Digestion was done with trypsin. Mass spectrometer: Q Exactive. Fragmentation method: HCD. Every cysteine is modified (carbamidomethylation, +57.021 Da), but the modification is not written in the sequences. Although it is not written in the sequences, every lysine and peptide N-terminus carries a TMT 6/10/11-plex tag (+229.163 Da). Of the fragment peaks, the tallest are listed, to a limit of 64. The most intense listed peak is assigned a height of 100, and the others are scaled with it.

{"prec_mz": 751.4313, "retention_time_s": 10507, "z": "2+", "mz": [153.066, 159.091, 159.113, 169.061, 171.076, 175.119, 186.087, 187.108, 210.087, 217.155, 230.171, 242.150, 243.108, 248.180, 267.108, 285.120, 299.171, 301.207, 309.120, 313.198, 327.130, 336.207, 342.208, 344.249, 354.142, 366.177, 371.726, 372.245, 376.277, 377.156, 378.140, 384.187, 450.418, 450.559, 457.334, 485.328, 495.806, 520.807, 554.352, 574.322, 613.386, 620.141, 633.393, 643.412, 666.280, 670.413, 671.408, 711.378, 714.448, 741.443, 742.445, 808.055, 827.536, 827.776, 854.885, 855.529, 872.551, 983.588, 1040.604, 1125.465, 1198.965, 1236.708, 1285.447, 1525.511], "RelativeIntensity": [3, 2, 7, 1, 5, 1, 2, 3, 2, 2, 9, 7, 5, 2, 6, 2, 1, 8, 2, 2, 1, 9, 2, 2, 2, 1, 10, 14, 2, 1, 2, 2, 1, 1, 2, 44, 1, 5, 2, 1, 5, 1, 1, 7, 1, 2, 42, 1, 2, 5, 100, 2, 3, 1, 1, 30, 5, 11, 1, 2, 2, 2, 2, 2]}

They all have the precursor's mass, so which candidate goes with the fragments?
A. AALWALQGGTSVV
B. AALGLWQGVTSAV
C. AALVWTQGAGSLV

Choice A (AALWALQGGTSVV). b and y ions matched to peaks: 9 for A, 3 for B and 3 for C.

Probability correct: 0.99
Peak identities: 217.16 [y2] | 301.21 [b1] | 372.25 [b2] | 485.33 [b3] | 671.41 [b4] | 742.45 [b5] | 855.53 [b6] | 983.59 [b7] | 1040.60 [b8] | 344.25 [a2] | 457.33 [a3] | 643.41 [a4] | 714.45 [a5] | 827.54 [a6] | 159.11 [internal SV-CO] | 186.09 [internal QG] | 187.11 [internal SV] | 242.15 [internal LQ] | 243.11 [internal QGG] | 299.17 [internal LQG] | 159.09 [W immonium] | 230.17 [intact tag]